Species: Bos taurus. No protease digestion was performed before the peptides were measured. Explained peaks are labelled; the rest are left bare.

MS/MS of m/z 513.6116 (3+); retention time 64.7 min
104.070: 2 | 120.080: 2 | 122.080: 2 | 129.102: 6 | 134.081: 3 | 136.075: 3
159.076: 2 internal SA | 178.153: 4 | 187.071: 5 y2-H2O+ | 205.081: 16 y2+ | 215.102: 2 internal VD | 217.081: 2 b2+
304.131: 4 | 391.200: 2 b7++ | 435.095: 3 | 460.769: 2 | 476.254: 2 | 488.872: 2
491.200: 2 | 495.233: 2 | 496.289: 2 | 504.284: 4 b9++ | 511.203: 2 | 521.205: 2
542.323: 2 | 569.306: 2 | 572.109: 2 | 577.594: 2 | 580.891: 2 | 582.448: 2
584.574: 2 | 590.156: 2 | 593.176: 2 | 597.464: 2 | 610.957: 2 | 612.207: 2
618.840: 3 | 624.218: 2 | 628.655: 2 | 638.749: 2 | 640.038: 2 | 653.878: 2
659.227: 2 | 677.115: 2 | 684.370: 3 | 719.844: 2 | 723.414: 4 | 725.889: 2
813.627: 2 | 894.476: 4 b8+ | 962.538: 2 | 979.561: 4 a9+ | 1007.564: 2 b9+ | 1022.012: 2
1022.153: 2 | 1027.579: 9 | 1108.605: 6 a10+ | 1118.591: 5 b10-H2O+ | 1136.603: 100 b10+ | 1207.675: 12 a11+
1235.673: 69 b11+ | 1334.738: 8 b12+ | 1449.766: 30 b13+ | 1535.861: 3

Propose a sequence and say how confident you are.
TDSALHRIIEVVDA - 99%

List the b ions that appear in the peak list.
b2, b7, b8, b9, b10, b11, b12 and b13.

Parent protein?
ATP-dependent 6-phosphofructokinase (PFKP, E1BCW3), residues 306 to 319.